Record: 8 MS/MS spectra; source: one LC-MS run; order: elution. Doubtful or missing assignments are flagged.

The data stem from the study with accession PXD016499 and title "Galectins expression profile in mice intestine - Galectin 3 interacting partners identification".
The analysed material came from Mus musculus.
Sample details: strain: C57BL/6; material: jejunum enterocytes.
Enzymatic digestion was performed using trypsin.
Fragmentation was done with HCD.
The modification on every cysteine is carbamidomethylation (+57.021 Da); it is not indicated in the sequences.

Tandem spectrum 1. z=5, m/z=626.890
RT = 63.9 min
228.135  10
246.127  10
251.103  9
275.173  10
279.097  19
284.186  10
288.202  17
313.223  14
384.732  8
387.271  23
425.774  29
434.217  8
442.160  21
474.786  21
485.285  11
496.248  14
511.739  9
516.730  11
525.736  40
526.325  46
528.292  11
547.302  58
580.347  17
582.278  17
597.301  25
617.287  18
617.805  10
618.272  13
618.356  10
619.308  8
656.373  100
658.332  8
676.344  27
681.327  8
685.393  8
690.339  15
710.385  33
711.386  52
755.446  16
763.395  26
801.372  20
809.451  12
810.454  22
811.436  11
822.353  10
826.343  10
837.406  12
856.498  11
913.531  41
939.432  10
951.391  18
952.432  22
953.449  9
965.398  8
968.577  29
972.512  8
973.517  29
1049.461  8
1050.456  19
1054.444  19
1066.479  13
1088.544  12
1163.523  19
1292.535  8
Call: no confident match

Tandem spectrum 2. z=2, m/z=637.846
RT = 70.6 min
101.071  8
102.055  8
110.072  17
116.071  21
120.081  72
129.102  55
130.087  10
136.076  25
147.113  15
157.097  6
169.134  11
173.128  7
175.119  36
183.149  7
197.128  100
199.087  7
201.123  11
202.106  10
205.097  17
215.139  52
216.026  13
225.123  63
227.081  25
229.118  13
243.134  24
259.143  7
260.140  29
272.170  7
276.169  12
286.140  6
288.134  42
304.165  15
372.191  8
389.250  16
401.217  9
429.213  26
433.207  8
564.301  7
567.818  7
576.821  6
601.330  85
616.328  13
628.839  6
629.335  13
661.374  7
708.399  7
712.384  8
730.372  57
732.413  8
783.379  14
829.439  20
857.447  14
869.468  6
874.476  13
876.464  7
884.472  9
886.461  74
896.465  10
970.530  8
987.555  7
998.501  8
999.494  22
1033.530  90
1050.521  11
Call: [+26.0157]-NFITAEELRR
Reliability: unlikely
Ions assigned:
  102.06 imm(E)
  120.08 imm(F)
  175.12 y1
  260.14 a2
  288.13 b2
  401.22 b3
  567.82 y9++
  628.84 p-H2O++
  629.34 p-NH3++
  857.45 y7-NH3
  874.48 y7
  970.53 y8-NH3
  987.56 y8

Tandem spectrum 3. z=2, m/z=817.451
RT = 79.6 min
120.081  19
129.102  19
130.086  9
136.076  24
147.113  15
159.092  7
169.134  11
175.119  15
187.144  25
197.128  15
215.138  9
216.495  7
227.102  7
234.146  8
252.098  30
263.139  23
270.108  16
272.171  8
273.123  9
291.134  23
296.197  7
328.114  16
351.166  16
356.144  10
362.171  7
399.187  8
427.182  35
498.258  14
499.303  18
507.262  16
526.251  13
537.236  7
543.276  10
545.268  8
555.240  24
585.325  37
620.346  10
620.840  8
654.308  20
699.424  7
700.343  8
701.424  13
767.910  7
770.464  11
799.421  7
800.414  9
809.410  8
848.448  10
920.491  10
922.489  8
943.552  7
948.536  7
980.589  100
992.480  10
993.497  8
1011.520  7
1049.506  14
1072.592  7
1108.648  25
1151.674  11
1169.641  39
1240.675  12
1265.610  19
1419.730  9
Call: VPDDVQPIASLPGVAR
Reliability: confident
Ions assigned:
  169.13 a2
  175.12 y1
  197.13 b2
  328.11 int(PDD)
  399.19 a4
  427.18 b4
  498.26 a5
  499.30 y5
  526.25 b5
  555.24 int(PDDVQ)
  654.31 b6
  767.91 y15++
  980.59 y10
  1108.65 y11

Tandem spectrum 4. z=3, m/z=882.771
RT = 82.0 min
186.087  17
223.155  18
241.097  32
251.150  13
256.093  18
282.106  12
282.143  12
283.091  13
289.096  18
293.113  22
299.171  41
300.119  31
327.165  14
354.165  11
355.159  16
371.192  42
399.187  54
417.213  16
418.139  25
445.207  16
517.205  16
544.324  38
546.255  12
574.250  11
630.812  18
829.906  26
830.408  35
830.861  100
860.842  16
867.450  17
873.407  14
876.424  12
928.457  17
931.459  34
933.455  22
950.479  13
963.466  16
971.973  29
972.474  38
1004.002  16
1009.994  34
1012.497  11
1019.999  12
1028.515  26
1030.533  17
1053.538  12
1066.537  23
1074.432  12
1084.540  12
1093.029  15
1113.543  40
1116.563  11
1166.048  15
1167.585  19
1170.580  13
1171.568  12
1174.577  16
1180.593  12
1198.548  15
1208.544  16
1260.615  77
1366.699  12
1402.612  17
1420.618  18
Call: QGLYELSANNFELHVSQGN[+0.9840]HFIK
Reliability: probable
Other candidates: QGLYELSANNFELHVSQ[+0.9840]GNHFIK, unlikely
Ions assigned (best match):
  186.09 b2
  282.14 b3-NH3
  299.17 b3
  445.21 b4-NH3
  544.32 y4
  574.25 b5-NH3
  928.46 y16++
  931.46 y8
  963.47 y17-NH3++
  971.97 y17++
  972.47 y17++ M+1
  1020.00 y18-NH3++
  1028.52 y18++
  1030.53 y9
  1093.03 y19++
  1166.05 y20-NH3++
  1167.59 y10
  1174.58 y20++

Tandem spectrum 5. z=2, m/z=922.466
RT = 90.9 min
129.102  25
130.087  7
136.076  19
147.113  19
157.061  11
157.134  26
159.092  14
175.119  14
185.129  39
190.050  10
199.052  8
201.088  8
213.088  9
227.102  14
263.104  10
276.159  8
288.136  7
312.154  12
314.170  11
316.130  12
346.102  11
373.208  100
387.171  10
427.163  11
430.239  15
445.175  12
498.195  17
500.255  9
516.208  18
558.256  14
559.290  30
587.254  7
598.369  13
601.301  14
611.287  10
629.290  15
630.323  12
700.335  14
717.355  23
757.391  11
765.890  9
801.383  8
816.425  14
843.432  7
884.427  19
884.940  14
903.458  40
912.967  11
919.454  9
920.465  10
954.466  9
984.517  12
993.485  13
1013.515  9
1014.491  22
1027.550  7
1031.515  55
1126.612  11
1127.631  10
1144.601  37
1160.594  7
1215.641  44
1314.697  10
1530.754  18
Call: LAEWEAIQSVSAWPEK
Reliability: likely
Ions assigned:
  129.10 y1-H2O
  130.09 y1-NH3
  147.11 y1
  157.13 a2
  159.09 imm(W)
  185.13 b2
  201.09 int(AE)
  227.10 int(PE)
  276.16 y2
  288.14 int(EW-CO)
  314.17 b3
  316.13 int(EW)
  373.21 y3
  427.16 int(EWE-H2O)
  445.18 int(EWE)
  500.26 b4
  516.21 int(AEWE)
  559.29 y4
  601.30 a5
  611.29 b5-H2O
  629.29 b5
  630.32 y5
  700.34 b6
  717.36 y6
  765.89 y13++
  816.43 y7
  903.46 y8
  1013.52 y9-H2O
  1014.49 y9-NH3
  1031.52 y9
  1144.60 y10
  1215.64 y11
  1530.75 y13

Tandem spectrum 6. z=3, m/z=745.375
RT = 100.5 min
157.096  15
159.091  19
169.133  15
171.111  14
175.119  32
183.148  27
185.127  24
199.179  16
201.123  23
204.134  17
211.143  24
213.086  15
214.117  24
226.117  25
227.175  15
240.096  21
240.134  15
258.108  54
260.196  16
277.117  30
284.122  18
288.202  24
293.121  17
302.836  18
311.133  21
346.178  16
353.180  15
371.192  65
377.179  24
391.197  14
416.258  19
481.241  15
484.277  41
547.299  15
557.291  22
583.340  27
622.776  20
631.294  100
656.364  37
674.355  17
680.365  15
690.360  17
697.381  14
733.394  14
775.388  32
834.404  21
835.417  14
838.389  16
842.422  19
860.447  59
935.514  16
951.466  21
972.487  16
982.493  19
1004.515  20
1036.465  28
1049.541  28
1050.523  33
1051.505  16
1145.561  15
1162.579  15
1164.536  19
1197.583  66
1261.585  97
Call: [+42.0106]-TNLIVNYLPQNM[+15.9949]TQEELR
Reliability: probable
Ions assigned:
  175.12 y1
  183.15 int(LP-CO)
  199.18 int(LI-CO)
  211.14 int(LP)
  214.12 int(VN)
  226.12 int(PQ)
  227.18 int(LI)
  240.10 b2-H2O
  258.11 b2
  288.20 y2
  353.18 b3-H2O
  371.19 b3
  377.18 int(VNY)
  391.20 int(NYL)
  484.28 b4
  583.34 b5
  622.78 y10-NH3++
  631.29 y10++
  674.36 y5
  680.37 b6-NH3
  697.38 b6
  775.39 y6
  860.45 b7
  1036.47 y8
  1164.54 y9
  1197.58 y10-CH4SO
  1261.59 y10

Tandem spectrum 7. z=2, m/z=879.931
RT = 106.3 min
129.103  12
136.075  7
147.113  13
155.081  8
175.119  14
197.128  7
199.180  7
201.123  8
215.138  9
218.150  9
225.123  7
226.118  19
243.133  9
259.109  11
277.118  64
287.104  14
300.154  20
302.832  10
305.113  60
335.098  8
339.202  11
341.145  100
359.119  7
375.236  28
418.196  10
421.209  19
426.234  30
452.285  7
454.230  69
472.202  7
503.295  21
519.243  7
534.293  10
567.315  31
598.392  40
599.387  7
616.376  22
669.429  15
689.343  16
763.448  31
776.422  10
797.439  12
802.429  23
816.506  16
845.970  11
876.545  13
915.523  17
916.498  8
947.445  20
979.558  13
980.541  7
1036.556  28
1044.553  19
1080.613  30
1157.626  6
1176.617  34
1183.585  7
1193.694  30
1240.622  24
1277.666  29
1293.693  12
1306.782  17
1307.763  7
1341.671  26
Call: [+42.0106]-DFLTGM[+15.9949]CLFLQSLR
Reliability: likely
Ions assigned:
  175.12 y1
  277.12 a2
  287.10 b2-H2O
  305.11 b2
  375.24 y3
  418.20 b3
  503.30 y4
  519.24 b4
  616.38 y5
  763.45 y6
  876.55 y7
  1036.56 y8
  1176.62 y10-CH4SO
  1183.59 y9
  1240.62 y10
  1277.67 y11-CH4SO
  1341.67 y11

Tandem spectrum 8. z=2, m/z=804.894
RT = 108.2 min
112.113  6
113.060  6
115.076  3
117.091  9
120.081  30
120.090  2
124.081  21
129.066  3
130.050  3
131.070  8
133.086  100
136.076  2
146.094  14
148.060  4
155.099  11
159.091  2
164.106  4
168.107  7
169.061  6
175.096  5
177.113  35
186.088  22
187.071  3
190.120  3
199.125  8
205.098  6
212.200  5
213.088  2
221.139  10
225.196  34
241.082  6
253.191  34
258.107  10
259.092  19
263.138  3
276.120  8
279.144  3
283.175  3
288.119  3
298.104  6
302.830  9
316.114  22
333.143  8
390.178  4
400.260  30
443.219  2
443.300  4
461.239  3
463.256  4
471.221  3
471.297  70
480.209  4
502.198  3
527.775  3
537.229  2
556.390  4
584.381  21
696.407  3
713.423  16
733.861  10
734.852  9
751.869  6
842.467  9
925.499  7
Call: [+26.0157]-LLFAIEETEGFGQE
Reliability: probable
Ions assigned:
  112.11 a1
  120.08 imm(F)
  130.05 y1-H2O
  148.06 y1
  169.06 int(EG-H2O)
  186.09 int(GQ)
  187.07 int(EG)
  205.10 int(GF)
  225.20 a2
  253.19 b2
  258.11 y2-H2O
  259.09 y2-NH3
  276.12 y2
  288.12 int(TEG)
  316.11 y3-NH3
  333.14 y3
  390.18 int(GFGQ)
  400.26 b3
  443.30 a4
  461.24 int(FAIE)
  471.30 b4
  480.21 y4
  537.23 y5
  556.39 a5
  584.38 b5
  713.42 b6
  842.47 b7
  925.50 b8-H2O